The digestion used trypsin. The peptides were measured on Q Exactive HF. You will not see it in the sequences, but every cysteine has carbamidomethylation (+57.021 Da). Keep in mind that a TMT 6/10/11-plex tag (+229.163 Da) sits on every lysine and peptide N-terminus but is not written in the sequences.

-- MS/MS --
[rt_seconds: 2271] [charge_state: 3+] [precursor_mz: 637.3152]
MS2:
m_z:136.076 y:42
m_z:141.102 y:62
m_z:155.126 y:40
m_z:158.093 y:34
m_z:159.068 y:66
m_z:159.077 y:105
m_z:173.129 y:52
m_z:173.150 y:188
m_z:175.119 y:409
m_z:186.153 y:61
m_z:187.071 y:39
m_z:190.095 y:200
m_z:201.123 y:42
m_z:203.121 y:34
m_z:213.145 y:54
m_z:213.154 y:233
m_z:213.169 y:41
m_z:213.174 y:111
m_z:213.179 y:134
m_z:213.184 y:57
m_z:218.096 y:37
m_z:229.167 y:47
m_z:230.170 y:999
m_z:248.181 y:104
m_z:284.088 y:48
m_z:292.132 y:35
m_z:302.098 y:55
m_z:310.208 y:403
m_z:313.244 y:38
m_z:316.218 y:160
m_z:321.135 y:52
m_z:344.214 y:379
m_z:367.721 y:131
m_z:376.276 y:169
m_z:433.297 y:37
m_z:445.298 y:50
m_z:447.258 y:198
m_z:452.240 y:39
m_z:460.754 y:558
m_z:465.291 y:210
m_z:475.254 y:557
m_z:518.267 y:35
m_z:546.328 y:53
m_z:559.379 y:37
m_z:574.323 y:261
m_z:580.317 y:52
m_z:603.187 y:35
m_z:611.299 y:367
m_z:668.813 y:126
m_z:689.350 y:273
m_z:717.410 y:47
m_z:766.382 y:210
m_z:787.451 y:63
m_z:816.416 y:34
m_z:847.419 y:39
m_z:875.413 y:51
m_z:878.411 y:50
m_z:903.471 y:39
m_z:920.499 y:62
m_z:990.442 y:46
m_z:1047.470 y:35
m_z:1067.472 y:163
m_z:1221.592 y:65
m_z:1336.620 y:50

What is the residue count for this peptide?
13 residues long.

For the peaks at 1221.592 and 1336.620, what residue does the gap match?
The two peaks differ by 115.028; this matches asparagine (N) with deamidation, residue mass 115.027.

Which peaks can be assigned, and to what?
175.119: y1 +R
310.208: y3(2+) +SK
367.721: y4(2+) +D
920.499: y6 +GE
460.754: y6(2+)
518.267: y7(2+) +D
1221.592: y9 +GE
611.299: y9(2+)
1336.620: y10 +N[+0.9840]
668.813: y10(2+)
344.214: b1 +N
475.254: b2 +M
574.323: b3 +V
689.350: b4 +N[+0.9840]
875.413: b6 +GE
990.442: b7 +D
1047.470: b8 +G
158.093: y1-17
717.410: y4-17
903.471: y6-17
452.240: y6-17(2+)
316.218: a1
447.258: a2
546.328: a3
847.419: a6
159.077: internal GE-28
187.071: internal GE
284.088: internal N[+0.9840]GE-18
302.098: internal N[+0.9840]GE
445.298: internal SK
230.170: cleaved tag

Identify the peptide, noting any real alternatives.
NMVN[+0.9840]GEDGEDSKR
Assignment confidence: 99%

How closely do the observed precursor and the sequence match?
The calculated value is m/z 637.3157, and the resulting error is -0.8 ppm.

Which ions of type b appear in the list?
b1, b2, b3, b4, b6, b7 and b8.

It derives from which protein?
Seminal vesicle secretory protein 6 (Svs6, Q64356), residues 62 to 74.

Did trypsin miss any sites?
The count is 1, after K12.